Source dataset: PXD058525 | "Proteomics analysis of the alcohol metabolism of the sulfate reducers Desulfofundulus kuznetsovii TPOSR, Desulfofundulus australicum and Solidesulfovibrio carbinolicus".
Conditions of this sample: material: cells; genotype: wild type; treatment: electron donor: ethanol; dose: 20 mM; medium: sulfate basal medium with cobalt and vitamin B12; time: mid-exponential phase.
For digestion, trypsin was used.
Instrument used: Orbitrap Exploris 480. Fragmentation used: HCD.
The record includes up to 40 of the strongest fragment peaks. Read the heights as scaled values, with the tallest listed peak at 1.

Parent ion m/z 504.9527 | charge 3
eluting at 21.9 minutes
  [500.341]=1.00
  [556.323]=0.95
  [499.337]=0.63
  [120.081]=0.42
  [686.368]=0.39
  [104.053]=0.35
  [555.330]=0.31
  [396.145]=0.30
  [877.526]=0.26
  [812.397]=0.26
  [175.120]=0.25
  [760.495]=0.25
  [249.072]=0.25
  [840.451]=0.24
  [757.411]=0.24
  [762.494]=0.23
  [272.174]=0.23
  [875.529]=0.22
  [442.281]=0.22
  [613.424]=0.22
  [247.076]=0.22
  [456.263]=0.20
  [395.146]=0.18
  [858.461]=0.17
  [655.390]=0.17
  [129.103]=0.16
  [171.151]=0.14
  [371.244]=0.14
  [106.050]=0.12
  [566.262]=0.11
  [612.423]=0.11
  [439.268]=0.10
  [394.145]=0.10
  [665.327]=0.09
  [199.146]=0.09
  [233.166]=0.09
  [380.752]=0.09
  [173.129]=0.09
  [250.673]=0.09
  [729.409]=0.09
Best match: RLEVGMATVNAVPR (0.99)
Mods: none; Molecular formula: C64H113N21O19S; Matched intensity: 37%; Protein: NADP-dependent succinic semialdehyde dehydrogenase (C3Y92_02955, A0A4P6HIN1); Position in protein: 404-417; Observed mass: 1511.836 Da; Order not shown by the fragments: R1-G5
Matched peaks: immonium M 104.053, y(1) 175.120, y(2) 272.174, y(3) 371.244, y(4) 442.281, b(5) 555.330, y(5) 556.323, y(6) 655.390, b(6) 686.368, b(7) 757.411, b(8)-H2O 840.451, b(8) 858.461